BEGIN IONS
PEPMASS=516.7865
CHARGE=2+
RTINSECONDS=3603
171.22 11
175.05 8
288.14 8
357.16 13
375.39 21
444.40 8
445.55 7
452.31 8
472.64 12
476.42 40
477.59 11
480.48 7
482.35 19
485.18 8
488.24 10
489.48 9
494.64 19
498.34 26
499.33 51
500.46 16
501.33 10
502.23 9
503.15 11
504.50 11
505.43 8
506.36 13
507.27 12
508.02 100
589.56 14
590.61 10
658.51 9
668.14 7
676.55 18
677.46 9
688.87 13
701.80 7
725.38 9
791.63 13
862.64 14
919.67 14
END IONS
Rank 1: LGADSLTSLR
Confidence: very strong
Other contenders: none in contention
Formula: C43H77N13O16
Mass error: -2.6 ppm
Explained intensity: 47%
Cleavages seen: 7 of 9
Measured neutral mass: 1031.558 Da
Cleavage: one end was not made by the enzyme
Order not shown by the fragments: S8-R10
Matched peaks: 375.39 -> y3; 476.42 -> y4; 589.56 -> y5; 676.55 -> y6; 791.63 -> y7; 862.64 -> y8; 919.67 -> y9; 171.22 -> b2; 357.16 -> b4; 444.40 -> b5; 658.51 -> b7; 508.02 -> precursor-H2O++; 477.59 -> y4 isotope; 677.46 -> y6 isotope

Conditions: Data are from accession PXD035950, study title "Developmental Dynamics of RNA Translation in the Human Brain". Sampled organism(s): Homo sapiens. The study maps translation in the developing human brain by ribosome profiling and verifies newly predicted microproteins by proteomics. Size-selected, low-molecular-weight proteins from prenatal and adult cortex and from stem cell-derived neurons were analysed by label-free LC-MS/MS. Conditions of this sample: material: neurons. Cleavage enzyme: trypsin. Which instrument and fragmentation? LTQ Orbitrap Velos and CID. MS2 resolution: low (0.5 m/z tolerance).